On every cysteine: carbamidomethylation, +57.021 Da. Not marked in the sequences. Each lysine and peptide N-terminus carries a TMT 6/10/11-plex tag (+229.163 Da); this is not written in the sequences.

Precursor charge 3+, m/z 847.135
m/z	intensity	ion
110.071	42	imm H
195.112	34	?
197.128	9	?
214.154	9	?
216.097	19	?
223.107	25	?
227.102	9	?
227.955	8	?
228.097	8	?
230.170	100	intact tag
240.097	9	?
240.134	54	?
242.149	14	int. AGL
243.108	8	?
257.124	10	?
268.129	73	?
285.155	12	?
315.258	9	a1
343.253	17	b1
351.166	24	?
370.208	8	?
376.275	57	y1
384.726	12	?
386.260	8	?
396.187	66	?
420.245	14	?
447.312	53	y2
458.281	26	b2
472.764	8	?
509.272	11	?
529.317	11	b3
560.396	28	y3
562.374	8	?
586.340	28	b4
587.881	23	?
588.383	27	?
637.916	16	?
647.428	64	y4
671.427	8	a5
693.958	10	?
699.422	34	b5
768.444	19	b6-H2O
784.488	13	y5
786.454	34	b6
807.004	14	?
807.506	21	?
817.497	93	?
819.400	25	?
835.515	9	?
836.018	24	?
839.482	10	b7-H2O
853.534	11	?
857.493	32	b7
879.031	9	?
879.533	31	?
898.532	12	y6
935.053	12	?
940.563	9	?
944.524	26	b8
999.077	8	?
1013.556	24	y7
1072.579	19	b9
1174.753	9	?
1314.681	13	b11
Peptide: IDAGLSASQQNLVDNHSIAK
Est. probability: 99%
Formula: C103[13C]8H185N29[15N]2O36
Monoisotopic mass: 2538.3808 Da
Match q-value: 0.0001
From protein: Spectrin alpha chain (alpha-Spec, P13395)
Location: 1027-1046
Precursor neutral mass: 2538.383 Da

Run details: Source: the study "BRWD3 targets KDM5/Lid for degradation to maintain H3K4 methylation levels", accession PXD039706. Origin (species): Drosophila melanogaster. The protease here was trypsin. Recorded with HCD fragmentation (instrument: Orbitrap Fusion).